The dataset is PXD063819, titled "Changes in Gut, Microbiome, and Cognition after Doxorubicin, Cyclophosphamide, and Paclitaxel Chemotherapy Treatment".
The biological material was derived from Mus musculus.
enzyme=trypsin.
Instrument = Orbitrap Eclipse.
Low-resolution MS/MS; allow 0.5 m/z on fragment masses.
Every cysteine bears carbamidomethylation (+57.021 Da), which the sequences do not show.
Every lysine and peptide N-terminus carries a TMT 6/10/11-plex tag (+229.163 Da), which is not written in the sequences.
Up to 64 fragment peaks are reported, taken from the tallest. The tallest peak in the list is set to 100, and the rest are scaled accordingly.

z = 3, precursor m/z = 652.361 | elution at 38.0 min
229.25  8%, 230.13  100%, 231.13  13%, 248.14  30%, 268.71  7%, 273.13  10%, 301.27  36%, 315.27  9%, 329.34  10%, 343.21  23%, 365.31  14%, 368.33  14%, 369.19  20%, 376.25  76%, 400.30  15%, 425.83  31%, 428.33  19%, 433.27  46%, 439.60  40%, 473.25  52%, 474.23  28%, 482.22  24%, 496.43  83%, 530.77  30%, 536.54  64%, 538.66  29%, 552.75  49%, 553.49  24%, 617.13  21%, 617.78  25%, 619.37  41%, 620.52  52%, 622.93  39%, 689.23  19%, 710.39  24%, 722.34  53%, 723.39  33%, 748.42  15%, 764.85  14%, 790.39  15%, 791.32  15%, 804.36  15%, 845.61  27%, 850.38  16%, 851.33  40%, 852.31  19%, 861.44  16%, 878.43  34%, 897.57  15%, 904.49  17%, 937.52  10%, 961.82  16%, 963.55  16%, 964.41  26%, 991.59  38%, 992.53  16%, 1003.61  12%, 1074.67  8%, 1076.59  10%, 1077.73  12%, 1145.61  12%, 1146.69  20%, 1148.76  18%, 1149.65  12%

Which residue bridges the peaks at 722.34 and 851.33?
Between the peaks lies a gap of 128.99, matching glutamate (E), for which the residue mass is 129.04.

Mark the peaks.
m/z 376.25: y1 +K
m/z 268.71: y2^2 +C
m/z 722.34: y4 +AD
m/z 851.33: y5 +E
m/z 964.41: y6 +L
m/z 878.43: b5
m/z 991.59: b6 +L
m/z 496.43: b6^2
m/z 552.75: b7^2 +L
m/z 710.39: b10^2 +EAD
m/z 790.39: b11^2 +C
m/z 861.44: b5-17
m/z 852.31: y5 isotope
m/z 992.53: b6 isotope

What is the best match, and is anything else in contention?
RYESLLLEADCK
Confidence in the match: very high

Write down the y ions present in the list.
y1, y2, y4, y5 and y6.

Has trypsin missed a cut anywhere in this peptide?
1 found, after R1.